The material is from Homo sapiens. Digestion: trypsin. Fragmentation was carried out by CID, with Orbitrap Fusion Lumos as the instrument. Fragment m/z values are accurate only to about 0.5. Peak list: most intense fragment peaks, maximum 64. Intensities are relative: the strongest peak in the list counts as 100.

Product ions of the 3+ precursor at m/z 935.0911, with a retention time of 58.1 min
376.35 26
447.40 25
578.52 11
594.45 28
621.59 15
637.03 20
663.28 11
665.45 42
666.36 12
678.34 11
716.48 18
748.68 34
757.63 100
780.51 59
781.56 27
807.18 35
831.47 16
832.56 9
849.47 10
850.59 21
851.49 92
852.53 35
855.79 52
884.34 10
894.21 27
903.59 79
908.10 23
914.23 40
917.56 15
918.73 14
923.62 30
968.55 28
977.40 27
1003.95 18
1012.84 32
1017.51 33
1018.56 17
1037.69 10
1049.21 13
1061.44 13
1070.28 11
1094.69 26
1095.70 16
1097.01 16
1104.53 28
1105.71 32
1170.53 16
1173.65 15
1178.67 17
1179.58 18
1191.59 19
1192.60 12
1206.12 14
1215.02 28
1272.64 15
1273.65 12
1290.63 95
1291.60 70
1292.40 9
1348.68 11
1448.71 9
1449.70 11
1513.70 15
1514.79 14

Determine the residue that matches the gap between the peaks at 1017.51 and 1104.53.
The separation is 87.02, consistent with serine (S) at residue mass 87.03.

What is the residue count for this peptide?
The peptide has 22 residues.

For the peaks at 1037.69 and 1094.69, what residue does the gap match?
The difference is 57.00, which corresponds to glycine (G), residue mass 57.02.

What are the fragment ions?
376.35: y1 | 447.40: y2 | 594.45: y3 | 665.45: y4 | 780.51: y5 | 851.49: y6 | 1037.69: y7 | 1094.69: y8 | 621.59: y9(2+) | 678.34: y10(2+) | 1513.70: y12 | 757.63: y12(2+) | 807.18: y13(2+) | 850.59: y14(2+) | 894.21: y15(2+) | 716.48: b4 | 831.47: b5 | 1017.51: b7 | 1104.53: b8 | 1191.59: b9 | 1290.63: b10 | 1448.71: b12 | 855.79: b14(2+) | 1012.84: b17(2+) | 1070.28: b18(2+) | 1105.71: b19(2+) | 1173.65: b9-18 | 1272.64: b10-18 | 666.36: y4 M+1 | 781.56: y5 M+1 | 832.56: b5 M+1 | 852.53: y6 M+1 | 1018.56: b7 M+1 | 1095.70: y8 M+1 | 1192.60: b9 M+1 | 1291.60: b10 M+1 | 1514.79: y12 M+1

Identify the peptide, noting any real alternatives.
(+229.16)-ENENDGESSVGTNM(+15.99)GWADAM(+15.99)AK(+229.16), probability 0.99